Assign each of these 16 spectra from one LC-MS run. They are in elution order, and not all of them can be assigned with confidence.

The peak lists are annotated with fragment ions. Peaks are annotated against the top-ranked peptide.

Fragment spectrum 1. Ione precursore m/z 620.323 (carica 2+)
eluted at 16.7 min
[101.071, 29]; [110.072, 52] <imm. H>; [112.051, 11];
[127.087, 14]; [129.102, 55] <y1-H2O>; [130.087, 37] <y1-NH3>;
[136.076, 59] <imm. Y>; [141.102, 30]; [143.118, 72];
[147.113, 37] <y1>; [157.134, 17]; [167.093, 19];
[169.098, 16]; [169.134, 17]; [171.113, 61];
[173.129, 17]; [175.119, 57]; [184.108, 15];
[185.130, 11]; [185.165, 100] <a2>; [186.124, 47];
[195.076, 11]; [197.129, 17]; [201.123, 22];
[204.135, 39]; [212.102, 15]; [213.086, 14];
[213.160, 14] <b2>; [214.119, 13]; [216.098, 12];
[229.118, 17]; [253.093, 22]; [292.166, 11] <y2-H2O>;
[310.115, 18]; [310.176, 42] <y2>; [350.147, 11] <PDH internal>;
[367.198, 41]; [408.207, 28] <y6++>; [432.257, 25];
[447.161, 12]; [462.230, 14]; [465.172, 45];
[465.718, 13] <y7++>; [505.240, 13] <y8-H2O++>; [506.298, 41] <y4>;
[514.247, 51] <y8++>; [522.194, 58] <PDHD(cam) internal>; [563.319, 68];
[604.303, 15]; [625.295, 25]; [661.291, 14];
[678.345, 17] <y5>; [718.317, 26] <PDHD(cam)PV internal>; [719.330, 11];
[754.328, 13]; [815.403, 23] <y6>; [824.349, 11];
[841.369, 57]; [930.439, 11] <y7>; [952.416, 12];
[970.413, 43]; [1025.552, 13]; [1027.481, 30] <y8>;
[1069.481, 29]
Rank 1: LVPDHD(cam)PVYK
How sure: 0.55
Not ruled out: LVPDH(cam)DPVYK - 0.15; something else - 0.30
Same sequence; the site is what is uncertain.

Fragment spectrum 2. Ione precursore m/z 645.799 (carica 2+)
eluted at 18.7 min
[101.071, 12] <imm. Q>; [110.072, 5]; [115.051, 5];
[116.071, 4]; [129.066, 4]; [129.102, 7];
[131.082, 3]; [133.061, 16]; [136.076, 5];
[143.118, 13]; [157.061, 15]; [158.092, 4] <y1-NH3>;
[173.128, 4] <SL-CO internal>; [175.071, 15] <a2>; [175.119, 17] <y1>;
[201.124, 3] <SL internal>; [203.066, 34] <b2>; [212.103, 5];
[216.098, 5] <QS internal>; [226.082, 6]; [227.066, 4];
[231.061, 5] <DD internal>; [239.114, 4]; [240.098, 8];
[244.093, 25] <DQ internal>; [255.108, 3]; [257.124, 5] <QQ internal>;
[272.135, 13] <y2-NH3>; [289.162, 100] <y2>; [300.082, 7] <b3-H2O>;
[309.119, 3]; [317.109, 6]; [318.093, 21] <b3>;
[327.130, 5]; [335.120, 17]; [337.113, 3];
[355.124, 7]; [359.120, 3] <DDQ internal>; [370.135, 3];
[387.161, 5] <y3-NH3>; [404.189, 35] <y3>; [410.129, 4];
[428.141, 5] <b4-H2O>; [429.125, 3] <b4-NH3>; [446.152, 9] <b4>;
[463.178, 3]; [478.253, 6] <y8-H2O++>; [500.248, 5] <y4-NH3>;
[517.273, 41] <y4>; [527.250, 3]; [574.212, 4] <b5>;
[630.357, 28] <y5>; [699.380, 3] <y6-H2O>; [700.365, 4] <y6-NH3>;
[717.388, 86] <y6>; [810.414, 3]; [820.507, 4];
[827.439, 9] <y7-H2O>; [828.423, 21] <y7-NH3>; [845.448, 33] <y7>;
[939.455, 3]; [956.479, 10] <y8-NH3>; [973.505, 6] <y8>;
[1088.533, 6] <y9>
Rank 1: SDDQQSLLDNR
How sure: 0.99
Not ruled out: none in contention
Molecular formula: C50H83N17O23; Cleavage: one end was not made by the enzyme; Order not shown by the fragments: S1-D2

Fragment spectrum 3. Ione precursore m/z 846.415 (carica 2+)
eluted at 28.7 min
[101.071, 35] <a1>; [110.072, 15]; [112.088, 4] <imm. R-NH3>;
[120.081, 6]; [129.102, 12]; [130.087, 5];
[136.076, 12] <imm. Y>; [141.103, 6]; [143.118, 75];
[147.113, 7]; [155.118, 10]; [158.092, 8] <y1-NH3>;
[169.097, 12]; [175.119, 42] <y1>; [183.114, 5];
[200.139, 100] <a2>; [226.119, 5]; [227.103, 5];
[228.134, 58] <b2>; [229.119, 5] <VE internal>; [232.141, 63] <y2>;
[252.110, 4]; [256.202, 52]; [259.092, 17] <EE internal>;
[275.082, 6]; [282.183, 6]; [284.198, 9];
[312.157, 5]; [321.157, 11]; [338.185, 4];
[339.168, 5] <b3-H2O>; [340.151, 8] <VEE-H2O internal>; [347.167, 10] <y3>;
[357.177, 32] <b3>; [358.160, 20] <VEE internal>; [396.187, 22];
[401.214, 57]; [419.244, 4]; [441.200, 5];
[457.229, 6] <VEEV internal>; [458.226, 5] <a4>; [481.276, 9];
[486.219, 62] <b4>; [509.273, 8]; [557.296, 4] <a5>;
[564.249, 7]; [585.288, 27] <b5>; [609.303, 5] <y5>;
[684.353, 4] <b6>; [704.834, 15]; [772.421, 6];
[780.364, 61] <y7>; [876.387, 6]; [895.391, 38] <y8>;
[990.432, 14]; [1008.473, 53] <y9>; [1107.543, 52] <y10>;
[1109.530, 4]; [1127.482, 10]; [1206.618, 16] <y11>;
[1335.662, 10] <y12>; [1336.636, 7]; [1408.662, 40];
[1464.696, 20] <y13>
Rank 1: (cam)-AVEEVVIDGNYVDGR
How sure: 0.65
Not ruled out: something else - 0.35

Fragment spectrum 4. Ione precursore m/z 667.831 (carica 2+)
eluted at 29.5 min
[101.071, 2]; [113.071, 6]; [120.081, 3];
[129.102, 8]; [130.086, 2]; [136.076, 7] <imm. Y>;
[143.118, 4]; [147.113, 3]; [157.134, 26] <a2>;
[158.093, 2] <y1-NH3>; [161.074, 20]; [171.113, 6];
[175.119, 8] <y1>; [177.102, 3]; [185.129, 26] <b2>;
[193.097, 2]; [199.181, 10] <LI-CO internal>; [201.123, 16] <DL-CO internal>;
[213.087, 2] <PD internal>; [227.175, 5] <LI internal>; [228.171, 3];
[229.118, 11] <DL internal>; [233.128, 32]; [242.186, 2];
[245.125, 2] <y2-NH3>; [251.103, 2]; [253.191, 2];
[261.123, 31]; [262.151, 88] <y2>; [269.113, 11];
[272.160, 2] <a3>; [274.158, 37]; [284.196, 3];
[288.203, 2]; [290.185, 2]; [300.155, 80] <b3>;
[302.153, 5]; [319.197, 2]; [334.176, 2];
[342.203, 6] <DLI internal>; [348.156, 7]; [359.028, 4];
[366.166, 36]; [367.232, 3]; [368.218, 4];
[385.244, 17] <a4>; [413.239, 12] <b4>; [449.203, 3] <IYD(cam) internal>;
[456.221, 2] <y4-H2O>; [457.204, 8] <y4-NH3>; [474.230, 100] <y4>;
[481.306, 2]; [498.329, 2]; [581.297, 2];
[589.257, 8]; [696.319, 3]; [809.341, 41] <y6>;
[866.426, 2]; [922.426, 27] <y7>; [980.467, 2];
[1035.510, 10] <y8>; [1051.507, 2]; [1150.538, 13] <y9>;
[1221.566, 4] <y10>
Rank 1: LADLIYD(cam)PDSR
How sure: 0.30
Not ruled out: something else - 0.70

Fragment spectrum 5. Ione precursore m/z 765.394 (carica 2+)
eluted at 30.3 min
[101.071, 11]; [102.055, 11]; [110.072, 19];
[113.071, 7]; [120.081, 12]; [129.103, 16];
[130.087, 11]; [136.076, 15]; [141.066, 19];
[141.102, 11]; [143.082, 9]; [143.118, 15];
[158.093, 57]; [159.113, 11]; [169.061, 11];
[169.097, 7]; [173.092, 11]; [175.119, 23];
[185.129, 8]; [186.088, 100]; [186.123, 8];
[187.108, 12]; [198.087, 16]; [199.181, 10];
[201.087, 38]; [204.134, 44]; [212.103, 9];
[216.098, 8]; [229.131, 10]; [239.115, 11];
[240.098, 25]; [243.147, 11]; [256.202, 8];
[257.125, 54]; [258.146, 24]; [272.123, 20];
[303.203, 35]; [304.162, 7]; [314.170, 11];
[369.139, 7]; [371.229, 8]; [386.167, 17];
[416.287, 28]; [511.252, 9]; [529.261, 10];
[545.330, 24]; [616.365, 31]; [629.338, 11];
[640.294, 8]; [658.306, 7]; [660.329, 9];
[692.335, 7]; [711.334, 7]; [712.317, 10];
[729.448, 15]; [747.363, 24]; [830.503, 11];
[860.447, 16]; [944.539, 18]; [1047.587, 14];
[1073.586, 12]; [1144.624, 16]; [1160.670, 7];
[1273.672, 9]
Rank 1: no reliable match

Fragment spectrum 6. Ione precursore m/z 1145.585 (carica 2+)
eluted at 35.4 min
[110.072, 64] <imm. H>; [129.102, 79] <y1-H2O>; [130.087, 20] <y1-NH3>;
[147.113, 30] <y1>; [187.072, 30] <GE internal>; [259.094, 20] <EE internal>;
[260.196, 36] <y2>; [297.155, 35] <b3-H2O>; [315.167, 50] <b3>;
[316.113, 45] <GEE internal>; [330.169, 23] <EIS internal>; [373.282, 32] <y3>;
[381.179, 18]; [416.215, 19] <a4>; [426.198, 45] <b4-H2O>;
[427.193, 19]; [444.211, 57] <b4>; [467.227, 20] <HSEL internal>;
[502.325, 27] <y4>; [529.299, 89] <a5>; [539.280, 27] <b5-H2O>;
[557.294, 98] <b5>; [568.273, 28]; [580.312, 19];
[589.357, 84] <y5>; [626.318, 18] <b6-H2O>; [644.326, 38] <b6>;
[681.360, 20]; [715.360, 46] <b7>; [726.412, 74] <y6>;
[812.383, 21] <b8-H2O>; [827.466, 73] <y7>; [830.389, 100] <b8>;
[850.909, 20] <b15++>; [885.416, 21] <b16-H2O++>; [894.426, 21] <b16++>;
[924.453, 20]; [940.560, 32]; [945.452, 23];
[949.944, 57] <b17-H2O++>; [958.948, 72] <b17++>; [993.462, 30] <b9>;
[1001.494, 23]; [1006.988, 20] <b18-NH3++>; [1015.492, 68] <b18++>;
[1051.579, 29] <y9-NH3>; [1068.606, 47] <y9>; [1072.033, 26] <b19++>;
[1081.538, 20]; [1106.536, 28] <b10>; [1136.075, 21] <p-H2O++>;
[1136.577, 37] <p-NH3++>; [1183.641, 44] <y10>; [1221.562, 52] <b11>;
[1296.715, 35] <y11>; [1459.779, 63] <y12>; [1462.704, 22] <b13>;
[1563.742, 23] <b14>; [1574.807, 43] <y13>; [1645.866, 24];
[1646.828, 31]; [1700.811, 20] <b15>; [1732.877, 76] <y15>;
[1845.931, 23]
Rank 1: KGEEISADYLDQLTHSELLK with an M+1 precursor
How sure: 0.99
Not ruled out: none in contention
Molecular formula: C100H161N25O36; Order not shown by the fragments: K1-E3, Q12-L13

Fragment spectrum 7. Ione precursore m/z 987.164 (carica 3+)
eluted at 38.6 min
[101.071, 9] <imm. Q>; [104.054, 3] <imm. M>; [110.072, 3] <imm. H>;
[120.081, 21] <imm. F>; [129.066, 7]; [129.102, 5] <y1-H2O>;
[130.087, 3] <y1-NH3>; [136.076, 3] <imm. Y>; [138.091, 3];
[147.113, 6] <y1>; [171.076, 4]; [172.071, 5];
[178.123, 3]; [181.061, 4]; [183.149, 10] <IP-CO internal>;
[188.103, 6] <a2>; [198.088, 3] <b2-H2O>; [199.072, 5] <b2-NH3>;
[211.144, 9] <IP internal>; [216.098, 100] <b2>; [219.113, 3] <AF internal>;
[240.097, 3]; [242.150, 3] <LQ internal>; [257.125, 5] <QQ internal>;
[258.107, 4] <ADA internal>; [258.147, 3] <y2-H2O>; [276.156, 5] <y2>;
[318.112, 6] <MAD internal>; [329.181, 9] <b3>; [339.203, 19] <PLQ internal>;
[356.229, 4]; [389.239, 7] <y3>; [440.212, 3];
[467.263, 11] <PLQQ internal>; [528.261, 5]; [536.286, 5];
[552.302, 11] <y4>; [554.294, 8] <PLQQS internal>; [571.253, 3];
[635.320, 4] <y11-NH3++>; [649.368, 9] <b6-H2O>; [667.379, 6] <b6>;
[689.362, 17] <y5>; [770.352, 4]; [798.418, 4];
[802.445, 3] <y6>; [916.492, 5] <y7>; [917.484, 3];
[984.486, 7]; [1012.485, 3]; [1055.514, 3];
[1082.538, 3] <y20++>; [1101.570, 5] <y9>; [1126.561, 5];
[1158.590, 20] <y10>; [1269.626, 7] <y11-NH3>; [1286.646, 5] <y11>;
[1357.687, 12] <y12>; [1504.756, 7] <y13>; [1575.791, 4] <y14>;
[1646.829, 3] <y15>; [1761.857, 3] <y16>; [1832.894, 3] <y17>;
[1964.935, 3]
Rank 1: TNIPLQQSIMADAAFAQGGQNIHYLEK with an M+1 precursor
How sure: 0.95
Not ruled out: none in contention
Molecular formula: C130H204N36O41S; Order not shown by the fragments: T1-N2, P4-Q6, S8-M10, G19-Q20

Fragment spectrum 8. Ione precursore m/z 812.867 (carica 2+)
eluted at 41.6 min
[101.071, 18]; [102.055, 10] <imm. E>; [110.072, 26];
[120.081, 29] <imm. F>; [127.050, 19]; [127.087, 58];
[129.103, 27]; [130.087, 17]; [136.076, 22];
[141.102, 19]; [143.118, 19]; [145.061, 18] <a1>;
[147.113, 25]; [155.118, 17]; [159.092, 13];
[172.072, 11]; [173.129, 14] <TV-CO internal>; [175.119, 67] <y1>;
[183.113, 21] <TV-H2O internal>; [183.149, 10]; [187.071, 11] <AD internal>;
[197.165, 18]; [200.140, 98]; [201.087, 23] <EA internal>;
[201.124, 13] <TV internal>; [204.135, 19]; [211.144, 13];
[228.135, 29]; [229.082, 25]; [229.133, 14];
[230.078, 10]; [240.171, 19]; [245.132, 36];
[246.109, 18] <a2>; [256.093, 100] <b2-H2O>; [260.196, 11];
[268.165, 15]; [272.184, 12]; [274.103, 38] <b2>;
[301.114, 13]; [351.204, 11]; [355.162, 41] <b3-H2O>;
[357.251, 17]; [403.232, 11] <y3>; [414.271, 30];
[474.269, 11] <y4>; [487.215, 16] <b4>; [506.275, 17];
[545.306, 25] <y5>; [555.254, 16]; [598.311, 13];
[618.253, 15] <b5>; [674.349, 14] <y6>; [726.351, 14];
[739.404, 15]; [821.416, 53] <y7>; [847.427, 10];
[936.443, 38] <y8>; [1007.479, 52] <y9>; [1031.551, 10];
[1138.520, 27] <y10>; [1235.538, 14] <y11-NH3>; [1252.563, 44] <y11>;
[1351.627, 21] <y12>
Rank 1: (cam)-DTVNMADFEAAIDR
How sure: 0.70
Not ruled out: something else - 0.30

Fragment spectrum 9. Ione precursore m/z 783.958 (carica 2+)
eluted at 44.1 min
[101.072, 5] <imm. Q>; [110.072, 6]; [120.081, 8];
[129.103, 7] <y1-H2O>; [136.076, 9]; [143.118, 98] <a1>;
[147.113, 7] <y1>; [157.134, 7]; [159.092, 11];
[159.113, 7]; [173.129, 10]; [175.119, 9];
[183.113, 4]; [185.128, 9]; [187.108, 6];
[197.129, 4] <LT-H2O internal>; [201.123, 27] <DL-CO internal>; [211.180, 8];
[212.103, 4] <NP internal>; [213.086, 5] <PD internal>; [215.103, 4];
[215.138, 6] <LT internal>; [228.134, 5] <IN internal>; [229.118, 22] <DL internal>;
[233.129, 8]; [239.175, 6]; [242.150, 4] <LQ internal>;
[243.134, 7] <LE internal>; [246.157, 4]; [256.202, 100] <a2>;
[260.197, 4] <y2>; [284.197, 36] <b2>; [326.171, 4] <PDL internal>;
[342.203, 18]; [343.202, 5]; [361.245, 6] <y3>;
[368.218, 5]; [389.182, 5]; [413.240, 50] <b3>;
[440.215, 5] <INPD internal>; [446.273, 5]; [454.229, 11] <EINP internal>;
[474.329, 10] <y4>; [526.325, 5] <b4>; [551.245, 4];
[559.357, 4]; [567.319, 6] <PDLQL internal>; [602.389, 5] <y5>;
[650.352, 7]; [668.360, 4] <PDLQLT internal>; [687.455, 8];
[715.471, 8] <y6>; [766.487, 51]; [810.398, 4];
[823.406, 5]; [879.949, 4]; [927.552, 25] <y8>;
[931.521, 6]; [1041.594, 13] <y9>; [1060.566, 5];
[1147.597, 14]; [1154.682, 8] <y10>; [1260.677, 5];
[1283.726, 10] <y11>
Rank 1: (cam)-LLEINPDLQLTIK
How sure: 0.75
Not ruled out: something else - 0.25

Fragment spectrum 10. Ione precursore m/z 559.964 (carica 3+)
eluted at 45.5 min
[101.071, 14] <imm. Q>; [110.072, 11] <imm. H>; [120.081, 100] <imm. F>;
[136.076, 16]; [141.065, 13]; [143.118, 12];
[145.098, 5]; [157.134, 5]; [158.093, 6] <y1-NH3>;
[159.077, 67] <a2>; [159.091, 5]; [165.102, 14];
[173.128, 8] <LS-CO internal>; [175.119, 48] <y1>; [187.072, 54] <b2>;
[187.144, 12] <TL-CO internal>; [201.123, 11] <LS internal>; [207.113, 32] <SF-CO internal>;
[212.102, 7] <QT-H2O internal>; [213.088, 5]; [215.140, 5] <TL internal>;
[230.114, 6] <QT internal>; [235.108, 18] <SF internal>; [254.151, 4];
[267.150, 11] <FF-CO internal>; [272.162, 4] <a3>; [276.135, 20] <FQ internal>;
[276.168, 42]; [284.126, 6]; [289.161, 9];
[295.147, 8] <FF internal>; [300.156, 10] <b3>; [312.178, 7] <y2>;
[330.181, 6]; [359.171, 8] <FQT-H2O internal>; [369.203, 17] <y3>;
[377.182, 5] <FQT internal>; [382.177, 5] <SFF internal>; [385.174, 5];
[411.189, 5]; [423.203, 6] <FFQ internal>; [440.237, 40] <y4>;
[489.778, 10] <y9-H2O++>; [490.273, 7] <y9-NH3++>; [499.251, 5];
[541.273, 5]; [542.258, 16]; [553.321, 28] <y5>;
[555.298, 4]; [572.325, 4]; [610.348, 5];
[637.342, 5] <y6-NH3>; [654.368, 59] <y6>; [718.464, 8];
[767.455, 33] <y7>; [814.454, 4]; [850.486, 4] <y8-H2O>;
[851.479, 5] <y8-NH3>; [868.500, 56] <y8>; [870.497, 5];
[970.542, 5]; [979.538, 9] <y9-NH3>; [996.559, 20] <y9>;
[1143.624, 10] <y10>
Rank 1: DALSFFQTLTIAGHR with an M+1 precursor
How sure: 0.99
Not ruled out: none in contention
Molecular formula: C76H117N21O22; Order not shown by the fragments: D1-A2, S4-F5

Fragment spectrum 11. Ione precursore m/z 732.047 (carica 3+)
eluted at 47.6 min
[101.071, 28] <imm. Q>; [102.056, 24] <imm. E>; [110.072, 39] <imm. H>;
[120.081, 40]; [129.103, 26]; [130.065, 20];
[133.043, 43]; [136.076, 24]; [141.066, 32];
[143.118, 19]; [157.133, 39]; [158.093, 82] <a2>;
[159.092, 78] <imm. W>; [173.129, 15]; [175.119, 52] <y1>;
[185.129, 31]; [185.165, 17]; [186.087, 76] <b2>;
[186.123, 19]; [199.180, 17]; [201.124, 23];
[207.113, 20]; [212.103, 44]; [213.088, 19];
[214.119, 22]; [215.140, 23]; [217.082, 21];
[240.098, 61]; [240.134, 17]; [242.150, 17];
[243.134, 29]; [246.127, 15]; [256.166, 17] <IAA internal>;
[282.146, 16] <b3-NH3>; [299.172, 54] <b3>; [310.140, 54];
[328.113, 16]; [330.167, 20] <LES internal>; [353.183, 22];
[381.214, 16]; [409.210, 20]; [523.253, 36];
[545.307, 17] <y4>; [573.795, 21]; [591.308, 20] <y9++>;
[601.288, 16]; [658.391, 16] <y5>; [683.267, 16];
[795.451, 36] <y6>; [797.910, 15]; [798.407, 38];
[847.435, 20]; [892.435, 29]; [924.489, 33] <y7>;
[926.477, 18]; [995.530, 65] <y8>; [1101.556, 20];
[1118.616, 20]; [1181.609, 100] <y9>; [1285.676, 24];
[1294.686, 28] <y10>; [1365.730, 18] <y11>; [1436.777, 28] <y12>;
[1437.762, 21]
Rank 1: NALESEIAAIWAEHLQLER with an M+1 precursor
How sure: 0.99
Not ruled out: none in contention
Molecular formula: C97H153N27O31; Order not shown by the fragments: N1-A2, E4-I7, Q16-E18

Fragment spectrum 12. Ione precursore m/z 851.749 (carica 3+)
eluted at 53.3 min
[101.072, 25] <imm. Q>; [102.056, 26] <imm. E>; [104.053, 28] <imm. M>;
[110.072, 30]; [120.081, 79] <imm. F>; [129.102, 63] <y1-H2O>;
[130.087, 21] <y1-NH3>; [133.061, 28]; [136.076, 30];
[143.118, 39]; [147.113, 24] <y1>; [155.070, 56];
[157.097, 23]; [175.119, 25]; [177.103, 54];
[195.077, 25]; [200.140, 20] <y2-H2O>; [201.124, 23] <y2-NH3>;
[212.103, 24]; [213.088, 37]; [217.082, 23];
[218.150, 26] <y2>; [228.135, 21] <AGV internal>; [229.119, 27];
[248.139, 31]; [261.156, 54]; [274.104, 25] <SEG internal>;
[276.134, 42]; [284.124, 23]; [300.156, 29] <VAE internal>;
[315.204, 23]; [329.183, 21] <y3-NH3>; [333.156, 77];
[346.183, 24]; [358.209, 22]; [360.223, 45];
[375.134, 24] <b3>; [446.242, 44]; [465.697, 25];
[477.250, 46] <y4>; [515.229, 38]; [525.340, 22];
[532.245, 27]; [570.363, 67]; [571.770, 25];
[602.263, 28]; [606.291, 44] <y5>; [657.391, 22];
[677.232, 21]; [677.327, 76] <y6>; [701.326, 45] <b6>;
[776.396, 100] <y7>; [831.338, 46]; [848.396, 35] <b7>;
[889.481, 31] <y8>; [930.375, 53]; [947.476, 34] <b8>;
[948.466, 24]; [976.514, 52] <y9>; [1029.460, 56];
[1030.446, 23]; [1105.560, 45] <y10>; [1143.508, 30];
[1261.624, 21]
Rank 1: VDC(cam)VNIFVSEGAGVESIVAEMQAK with an M+1 precursor
How sure: 0.99
Not ruled out: none in contention
Molecular formula: C109H178N28O38S2; Order not shown by the fragments: V1-C3, V4-I6, S9-V14, M21-Q22

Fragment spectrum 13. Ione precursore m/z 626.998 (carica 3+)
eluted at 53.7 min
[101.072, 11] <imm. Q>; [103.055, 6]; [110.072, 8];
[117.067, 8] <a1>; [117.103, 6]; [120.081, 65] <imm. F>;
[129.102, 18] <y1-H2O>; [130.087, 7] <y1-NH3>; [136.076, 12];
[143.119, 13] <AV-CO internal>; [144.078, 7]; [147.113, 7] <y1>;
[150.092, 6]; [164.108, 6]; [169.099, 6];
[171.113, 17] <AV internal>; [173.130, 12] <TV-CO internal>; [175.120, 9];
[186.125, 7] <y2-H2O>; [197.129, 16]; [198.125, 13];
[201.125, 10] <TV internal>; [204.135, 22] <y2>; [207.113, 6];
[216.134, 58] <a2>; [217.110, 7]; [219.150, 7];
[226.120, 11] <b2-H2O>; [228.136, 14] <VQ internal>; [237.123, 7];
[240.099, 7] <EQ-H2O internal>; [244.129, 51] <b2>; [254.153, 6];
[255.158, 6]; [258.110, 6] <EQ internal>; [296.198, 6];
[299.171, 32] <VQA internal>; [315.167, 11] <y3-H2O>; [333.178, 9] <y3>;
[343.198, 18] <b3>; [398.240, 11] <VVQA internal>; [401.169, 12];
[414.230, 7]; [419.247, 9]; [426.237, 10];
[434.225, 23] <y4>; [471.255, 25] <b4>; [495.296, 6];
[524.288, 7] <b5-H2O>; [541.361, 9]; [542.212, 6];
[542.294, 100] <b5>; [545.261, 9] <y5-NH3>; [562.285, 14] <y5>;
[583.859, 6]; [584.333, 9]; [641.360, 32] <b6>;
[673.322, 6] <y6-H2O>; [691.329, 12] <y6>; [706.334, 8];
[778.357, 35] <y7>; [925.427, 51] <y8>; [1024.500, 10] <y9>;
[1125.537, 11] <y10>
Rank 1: (cam)-SVVQAVLTVFSEQTEGK
How sure: 0.75
Not ruled out: something else - 0.25

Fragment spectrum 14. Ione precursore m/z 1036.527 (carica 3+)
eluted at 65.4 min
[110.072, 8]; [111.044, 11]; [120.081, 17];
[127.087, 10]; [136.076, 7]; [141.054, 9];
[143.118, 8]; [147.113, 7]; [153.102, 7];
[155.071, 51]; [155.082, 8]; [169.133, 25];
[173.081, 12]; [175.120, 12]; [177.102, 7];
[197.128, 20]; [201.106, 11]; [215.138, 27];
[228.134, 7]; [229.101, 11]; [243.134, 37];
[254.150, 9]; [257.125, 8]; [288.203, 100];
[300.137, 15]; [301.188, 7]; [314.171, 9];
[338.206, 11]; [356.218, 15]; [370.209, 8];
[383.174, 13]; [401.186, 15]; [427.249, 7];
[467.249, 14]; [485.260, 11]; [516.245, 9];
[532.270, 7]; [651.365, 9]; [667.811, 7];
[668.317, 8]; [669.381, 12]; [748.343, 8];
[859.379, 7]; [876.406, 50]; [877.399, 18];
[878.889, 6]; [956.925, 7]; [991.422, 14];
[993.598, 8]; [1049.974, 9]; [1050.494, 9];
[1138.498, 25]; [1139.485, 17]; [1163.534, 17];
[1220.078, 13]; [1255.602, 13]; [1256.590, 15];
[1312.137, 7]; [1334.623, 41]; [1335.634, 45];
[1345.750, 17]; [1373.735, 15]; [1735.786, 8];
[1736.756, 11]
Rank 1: no peptide assigned

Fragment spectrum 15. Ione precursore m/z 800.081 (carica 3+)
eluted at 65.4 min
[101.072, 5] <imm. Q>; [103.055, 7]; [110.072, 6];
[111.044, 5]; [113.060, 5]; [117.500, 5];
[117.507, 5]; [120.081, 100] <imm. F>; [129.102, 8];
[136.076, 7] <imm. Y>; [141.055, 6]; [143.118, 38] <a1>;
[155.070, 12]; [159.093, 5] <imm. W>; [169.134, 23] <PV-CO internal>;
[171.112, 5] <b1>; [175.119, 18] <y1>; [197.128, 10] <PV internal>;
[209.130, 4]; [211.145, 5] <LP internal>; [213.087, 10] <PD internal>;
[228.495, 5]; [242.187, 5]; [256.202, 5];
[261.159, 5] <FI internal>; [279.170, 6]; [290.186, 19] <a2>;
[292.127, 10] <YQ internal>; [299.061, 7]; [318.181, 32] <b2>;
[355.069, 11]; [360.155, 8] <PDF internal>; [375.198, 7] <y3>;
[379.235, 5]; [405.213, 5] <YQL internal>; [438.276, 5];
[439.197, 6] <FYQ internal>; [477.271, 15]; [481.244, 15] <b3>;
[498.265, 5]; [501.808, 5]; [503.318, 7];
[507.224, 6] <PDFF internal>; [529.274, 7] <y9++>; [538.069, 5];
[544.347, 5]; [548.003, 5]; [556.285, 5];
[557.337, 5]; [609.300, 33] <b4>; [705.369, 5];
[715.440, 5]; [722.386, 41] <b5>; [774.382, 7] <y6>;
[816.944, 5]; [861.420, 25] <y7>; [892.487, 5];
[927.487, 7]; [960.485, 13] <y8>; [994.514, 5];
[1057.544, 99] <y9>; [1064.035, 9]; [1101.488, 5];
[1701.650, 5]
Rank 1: (cam)-IFYQLPDFFIPVSNWVAER
How sure: 0.90
Not ruled out: none in contention
Molecular formula: C117H164N26O29; Order not shown by the fragments: P6-I10, N14-V16, A17-E18

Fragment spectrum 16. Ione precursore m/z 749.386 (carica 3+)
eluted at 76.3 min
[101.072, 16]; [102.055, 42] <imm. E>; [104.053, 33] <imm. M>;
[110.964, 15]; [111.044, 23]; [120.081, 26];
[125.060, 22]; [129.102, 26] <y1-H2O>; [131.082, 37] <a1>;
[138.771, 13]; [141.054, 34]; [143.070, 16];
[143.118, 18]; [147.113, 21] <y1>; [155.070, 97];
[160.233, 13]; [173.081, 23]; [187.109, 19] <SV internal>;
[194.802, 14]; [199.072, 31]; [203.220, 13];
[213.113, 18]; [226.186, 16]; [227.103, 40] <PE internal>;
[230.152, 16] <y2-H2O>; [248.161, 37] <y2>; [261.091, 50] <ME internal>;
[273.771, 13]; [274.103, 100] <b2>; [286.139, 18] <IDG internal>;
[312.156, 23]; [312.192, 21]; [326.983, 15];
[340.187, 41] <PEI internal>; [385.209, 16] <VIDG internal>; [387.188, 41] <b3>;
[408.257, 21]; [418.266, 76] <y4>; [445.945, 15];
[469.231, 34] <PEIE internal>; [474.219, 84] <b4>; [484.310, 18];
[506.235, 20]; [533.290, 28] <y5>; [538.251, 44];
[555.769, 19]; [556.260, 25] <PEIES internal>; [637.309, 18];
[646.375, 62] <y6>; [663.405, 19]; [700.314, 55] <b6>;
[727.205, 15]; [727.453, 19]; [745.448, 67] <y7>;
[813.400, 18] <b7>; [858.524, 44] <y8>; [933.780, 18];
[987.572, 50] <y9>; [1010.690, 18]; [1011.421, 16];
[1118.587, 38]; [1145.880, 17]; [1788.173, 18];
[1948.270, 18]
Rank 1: (cam)-TDLSPEIESVMEIVIDGLTK
How sure: 0.70
Not ruled out: something else - 0.30

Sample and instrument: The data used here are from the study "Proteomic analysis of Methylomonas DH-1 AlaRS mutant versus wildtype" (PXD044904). The sample comes from Methylomonas sp. Sample details: strain: DH-1; material: cells; medium: nitrate mineral salts medium with 20% methane. Peptides were produced with trypsin as the protease. The fragmentation method was HCD, and the measurements were made on Q Exactive Plus.